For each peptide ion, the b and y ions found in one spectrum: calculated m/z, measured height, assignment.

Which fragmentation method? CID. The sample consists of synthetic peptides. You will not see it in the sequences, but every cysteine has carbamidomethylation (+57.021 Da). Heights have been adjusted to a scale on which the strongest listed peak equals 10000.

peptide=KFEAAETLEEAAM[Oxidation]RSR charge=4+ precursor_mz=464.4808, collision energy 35
140.089 | 18 (y3^3);
175.119 | 1731 (y1);
189.101 | 41 (y4^3);
203.110 | 27 (b3^2);
209.630 | 79 (y3^2);
262.151 | 471 (y2);
274.147 | 407 (b5^2);
276.171 | 137 (b2);
279.473 | 76 (y7^3);
283.147 | 159 (y4^2);
318.666 | 774 (y5^2);
322.487 | 439 (y8^3);
338.669 | 795 (b6^2);
354.185 | 1483 (y6^2);
360.182 | 1257 (y9^3);
389.193 | 828 (b7^2);
393.864 | 2451 (y10^3);
405.213 | 388 (b3);
418.706 | 2861 (y7^2);
436.879 | 5225 (y11^3);
445.735 | 6099 (b8^2);
476.250 | 1654 (b4);
483.227 | 10000 (y8^2);
484.237 | 6099 (y13^3);
510.256 | 663 (b9^2);
527.251 | 317 (y14^3);
531.924 | 201 (b14^3);
539.769 | 2585 (y9^2);
547.287 | 1187 (b5);
560.935 | 393 (b15^3);
565.287 | 446 (y4);
576.274 | 891 (y15^3);
590.293 | 2465 (y10^2);
610.296 | 399 (b11^2);
636.325 | 320 (y5);
645.814 | 1383 (b12^2);
654.814 | 746 (y11^2);
676.330 | 1003 (b6);
690.333 | 42 (y12^2);
707.362 | 120 (y6);
719.332 | 31 (b13^2);
725.851 | 77 (y13^2);
777.378 | 728 (b7);
790.373 | 55 (y14^2);
797.383 | 19 (b14^2);
836.404 | 35 (y7);
890.462 | 106 (b8);
1019.504 | 16 (b9);
1078.531 | 11 (y9);
1148.547 | 4 (b10)

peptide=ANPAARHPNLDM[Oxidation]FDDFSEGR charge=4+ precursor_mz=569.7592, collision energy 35
175.119 | 96 (y1);
181.095 | 7 (y3^2);
186.087 | 421 (b2);
224.611 | 212 (y4^2);
232.140 | 942 (y2);
240.130 | 56 (b7^3);
272.481 | 94 (b8^3);
283.140 | 122 (b3);
291.161 | 39 (b6^2);
298.145 | 1160 (y5^2);
310.495 | 149 (b9^3);
348.190 | 172 (b10^3);
354.177 | 142 (b4);
355.659 | 490 (y6^2);
361.183 | 2301 (y3);
386.532 | 289 (b11^3);
408.217 | 79 (b8^2);
413.172 | 630 (y7^2);
425.214 | 197 (b5);
435.544 | 923 (b12^3);
448.215 | 9365 (y4);
465.239 | 276 (b9^2);
484.566 | 1053 (b13^3);
486.707 | 897 (y8^2);
521.781 | 712 (b10^2);
522.909 | 9795 (b14^3);
560.224 | 429 (y9^2);
561.251 | 10000 (b15^3);
565.907 | 26 (y14^3);
579.294 | 348 (b11^2);
595.283 | 7876 (y5);
610.274 | 2632 (b16^3);
617.738 | 444 (y10^2);
641.620 | 152 (y16^3);
652.812 | 4163 (b12^2);
682.299 | 419 (b18^3);
697.650 | 464 (y18^3);
701.306 | 679 (b19^3);
710.310 | 3467 (y6);
718.374 | 395 (b7);
726.346 | 1545 (b13^2);
731.301 | 471 (y12^2);
735.664 | 291 (y19^3);
783.860 | 2213 (b14^2);
815.427 | 98 (b8);
825.337 | 650 (y7);
841.373 | 9136 (b15^2);
848.357 | 170 (y14^2);
914.907 | 693 (b16^2);
926.408 | 89 (y15^2);
929.470 | 51 (b9);
958.423 | 135 (b17^2);
972.406 | 101 (y8);
1042.554 | 99 (b10);
1119.441 | 22 (y9);
1347.552 | 19 (y11)

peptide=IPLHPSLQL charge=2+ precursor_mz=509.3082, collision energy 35
211.144 | 151 (b2);
231.147 | 7 (b4^2);
260.160 | 369 (y2);
323.190 | 72 (b6^2);
324.228 | 78 (b3);
347.698 | 1 (y6^2);
373.245 | 339 (y3);
379.732 | 159 (b7^2);
443.761 | 10000 (b8^2);
452.766 | 2106 (y8^2);
460.277 | 38 (y4);
461.287 | 1663 (b4);
557.329 | 1760 (y5);
558.340 | 487 (b5);
645.372 | 389 (b6);
694.388 | 160 (y6);
758.456 | 1724 (b7);
807.472 | 343 (y7);
886.515 | 1520 (b8);
904.525 | 757 (y8)

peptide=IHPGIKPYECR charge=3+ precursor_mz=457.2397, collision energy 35
168.078 | 9 (y2^2);
174.605 | 2 (b3^2);
175.119 | 144 (y1);
203.116 | 16 (b4^2);
232.600 | 11 (y3^2);
251.150 | 10000 (b2);
314.131 | 20 (y4^2);
335.150 | 544 (y2);
348.203 | 87 (b3);
362.658 | 701 (y5^2);
372.232 | 81 (b7^2);
453.763 | 2 (b8^2);
464.192 | 39 (y3);
483.247 | 110 (y7^2);
511.758 | 535 (y8^2);
518.285 | 371 (b9^2);
518.309 | 371 (b5);
598.300 | 159 (b10^2);
627.255 | 90 (y4);
628.814 | 155 (y10^2);
646.404 | 154 (b6);
724.308 | 1012 (y5);
743.456 | 4 (b7);
852.403 | 112 (y6);
965.487 | 10 (y7);
1022.509 | 9 (y8);
1035.562 | 3 (b9)

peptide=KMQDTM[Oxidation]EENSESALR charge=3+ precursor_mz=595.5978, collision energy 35
175.119 | 988 (y1);
180.124 | 13 (y3^2);
252.118 | 59 (b4^2);
260.143 | 618 (b2);
288.161 | 1929 (y5^2);
288.203 | 1929 (y2);
302.642 | 123 (b5^2);
331.677 | 561 (y6^2);
359.240 | 2583 (y3);
376.159 | 711 (b6^2);
388.201 | 2085 (b3);
388.698 | 2424 (y7^2);
440.681 | 2201 (b7^2);
446.272 | 10000 (y4);
453.220 | 547 (y8^2);
503.228 | 1843 (b4);
505.202 | 6309 (b8^2);
517.741 | 1327 (y9^2);
562.223 | 7642 (b9^2);
575.315 | 8428 (y5);
591.259 | 11 (y10^2);
604.276 | 1439 (b5);
605.739 | 4639 (b10^2);
641.783 | 839 (y11^2);
662.347 | 8115 (y6);
670.261 | 6533 (b11^2);
699.296 | 1527 (y12^2);
713.777 | 1796 (b12^2);
749.295 | 1917 (b13^2);
751.311 | 2766 (b6);
763.325 | 483 (y13^2);
776.390 | 7285 (y7);
805.837 | 1549 (b14^2);
828.846 | 1137 (y14^2);
880.354 | 2703 (b7);
905.432 | 690 (y8);
1009.396 | 2981 (b8);
1034.475 | 402 (y9);
1123.439 | 1014 (b9);
1181.510 | 21 (y10);
1210.471 | 170 (b10);
1282.558 | 8 (y11);
1339.514 | 4 (b11)

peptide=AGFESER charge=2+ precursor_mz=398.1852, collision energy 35
129.066 | 762 (b2);
175.119 | 608 (y1);
276.134 | 1517 (b3);
304.162 | 486 (y2);
334.156 | 10000 (y5^2);
362.667 | 1451 (y6^2);
391.194 | 3987 (y3);
405.177 | 432 (b4);
492.209 | 211 (b5);
520.236 | 4600 (y4);
621.251 | 253 (b6);
667.305 | 1947 (y5);
724.326 | 934 (y6)